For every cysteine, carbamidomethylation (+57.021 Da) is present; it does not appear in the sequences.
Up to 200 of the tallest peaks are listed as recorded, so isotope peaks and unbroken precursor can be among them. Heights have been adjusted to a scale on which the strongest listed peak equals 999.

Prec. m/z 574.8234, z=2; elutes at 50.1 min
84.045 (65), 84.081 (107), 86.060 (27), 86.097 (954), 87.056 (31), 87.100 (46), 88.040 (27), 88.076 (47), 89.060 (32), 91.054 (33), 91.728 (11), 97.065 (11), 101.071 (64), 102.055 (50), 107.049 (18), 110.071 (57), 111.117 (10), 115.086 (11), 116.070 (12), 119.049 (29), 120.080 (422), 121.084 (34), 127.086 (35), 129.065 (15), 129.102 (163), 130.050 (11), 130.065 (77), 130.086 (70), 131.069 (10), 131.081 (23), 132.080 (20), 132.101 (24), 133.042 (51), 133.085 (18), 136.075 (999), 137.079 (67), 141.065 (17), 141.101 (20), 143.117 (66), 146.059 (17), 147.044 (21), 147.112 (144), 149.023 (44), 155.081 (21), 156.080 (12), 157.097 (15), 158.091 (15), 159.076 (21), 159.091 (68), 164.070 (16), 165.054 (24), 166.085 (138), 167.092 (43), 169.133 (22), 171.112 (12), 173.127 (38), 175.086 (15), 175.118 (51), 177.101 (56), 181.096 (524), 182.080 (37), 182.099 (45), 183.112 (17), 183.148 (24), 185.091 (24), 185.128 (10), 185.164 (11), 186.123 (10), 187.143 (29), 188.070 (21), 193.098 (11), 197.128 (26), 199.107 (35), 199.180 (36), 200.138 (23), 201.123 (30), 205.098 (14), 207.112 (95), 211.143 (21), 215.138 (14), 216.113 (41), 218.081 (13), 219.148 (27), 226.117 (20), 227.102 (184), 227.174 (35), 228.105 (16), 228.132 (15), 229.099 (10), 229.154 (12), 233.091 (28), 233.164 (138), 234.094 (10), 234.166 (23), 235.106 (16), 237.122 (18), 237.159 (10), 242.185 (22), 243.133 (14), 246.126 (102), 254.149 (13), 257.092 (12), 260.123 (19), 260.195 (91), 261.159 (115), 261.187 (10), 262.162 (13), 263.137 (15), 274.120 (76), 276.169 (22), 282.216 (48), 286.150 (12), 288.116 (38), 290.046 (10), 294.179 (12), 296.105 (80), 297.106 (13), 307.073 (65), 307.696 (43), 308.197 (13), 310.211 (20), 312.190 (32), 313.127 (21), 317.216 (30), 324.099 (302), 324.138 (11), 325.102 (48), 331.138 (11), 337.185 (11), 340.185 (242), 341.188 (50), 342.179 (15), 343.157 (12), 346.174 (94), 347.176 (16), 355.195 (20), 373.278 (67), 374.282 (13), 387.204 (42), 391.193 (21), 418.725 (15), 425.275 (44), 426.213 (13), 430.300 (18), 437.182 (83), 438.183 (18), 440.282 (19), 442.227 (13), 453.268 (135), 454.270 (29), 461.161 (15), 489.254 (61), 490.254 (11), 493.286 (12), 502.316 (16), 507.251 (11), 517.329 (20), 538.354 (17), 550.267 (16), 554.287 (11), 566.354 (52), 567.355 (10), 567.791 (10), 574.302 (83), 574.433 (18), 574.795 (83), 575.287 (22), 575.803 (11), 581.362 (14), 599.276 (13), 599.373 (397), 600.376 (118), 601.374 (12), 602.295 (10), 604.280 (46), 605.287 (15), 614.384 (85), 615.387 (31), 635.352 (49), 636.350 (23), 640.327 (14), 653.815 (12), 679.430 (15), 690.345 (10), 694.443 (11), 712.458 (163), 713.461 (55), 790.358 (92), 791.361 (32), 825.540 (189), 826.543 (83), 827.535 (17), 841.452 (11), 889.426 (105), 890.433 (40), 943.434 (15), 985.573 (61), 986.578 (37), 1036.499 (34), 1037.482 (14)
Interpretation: YCLLPEILK
Match probability: 99%
Competing matches: none
Mods: only the fixed ones | Chemical formula: C54H89N11O14S | Matched intensity: 52% | Bond coverage: 8 of 8 | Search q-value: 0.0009
Interpreted peaks: 84.045 is imm. E-H2O, 84.081 is imm. K-NH3, 86.097 is imm. L/I, 87.100 is imm. L/I M+1, 102.055 is imm. E, 129.102 is y1-H2O, 130.086 is y1-NH3, 133.042 is imm. C(cam), 136.075 is imm. Y, 137.079 is imm. Y M+1, 147.112 is y1, 183.148 is int LP-CO, 199.107 is int PE-CO, 199.180 is int LL-CO, 211.143 is int LP, 215.138 is int EI-CO, 227.102 is int PE, 227.174 is int LL, 228.105 is int PE M+1, 242.185 is y2-H2O, 243.133 is int EI, 246.126 is int CL-CO, 260.195 is y2, 274.120 is int CL, 296.105 is a2, 297.106 is a2 M+1, 324.099 is b2, 325.102 is b2 M+1, 340.185 is int LPE, 341.188 is int LPE M+1, 373.278 is y3, 374.282 is y3 M+1, 387.204 is int CLL, 437.182 is b3, 438.183 is b3 M+1, 453.268 is int LLPE, 454.270 is int LLPE M+1, 493.286 is y8++, 502.316 is y4, 550.267 is b4, 581.362 is y5-H2O, 599.373 is y5, 600.376 is y5 M+1, 601.374 is y5 M+2, 694.443 is y6-H2O, 712.458 is y6, 713.461 is y6 M+1, 825.540 is y7, 826.543 is y7 M+1, 985.573 is y8, 986.578 is y8 M+1
Likely interfering peptide: IFVWDWQR (2+), giving 175.118 is y1, 261.159 is b2, 489.254 is y3, 604.280 is y4, 790.358 is y5, 889.426 is y6, 1036.499 is y7

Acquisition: Experimental condition: material: liver. Enzymatic digestion was performed using trypsin. Peptides were fragmented with HCD.